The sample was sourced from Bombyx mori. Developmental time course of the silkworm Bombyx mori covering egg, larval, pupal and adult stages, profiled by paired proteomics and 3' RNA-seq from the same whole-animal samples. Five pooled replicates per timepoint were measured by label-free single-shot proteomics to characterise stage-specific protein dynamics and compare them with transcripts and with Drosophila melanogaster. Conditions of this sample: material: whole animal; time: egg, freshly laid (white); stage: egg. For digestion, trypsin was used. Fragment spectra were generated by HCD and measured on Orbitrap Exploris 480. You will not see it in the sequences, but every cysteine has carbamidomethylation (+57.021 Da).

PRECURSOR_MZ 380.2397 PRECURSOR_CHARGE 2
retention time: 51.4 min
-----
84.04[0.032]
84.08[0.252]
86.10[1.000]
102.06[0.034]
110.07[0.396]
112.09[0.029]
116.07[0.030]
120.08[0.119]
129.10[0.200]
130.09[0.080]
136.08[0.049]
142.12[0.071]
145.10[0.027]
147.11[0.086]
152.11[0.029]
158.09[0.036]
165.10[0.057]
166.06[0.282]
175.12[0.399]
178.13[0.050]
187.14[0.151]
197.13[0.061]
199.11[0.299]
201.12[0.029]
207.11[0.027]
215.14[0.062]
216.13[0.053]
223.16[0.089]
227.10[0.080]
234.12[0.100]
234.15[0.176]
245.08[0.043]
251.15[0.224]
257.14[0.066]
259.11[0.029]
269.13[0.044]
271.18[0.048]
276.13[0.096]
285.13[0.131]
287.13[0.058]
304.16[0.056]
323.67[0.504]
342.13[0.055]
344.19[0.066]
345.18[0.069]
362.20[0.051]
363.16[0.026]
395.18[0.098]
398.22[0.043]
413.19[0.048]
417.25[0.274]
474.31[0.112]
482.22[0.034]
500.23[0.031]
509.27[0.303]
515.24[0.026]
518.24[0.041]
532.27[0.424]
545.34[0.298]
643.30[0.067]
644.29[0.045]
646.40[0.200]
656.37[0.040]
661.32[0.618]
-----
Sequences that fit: {"LTASVLR": "toss-up", "LTASVIR": "toss-up"}
Precursor neutral mass: 758.465 Da
Ions assigned for the leading candidate: Imm-L/I 86.10; Imm-R-NH3 112.09; y1-NH3 158.09; y1 175.12; a2 187.14; b2-H2O 197.13; b2 215.14; y2-NH3 271.18; y4 474.31; y5 545.34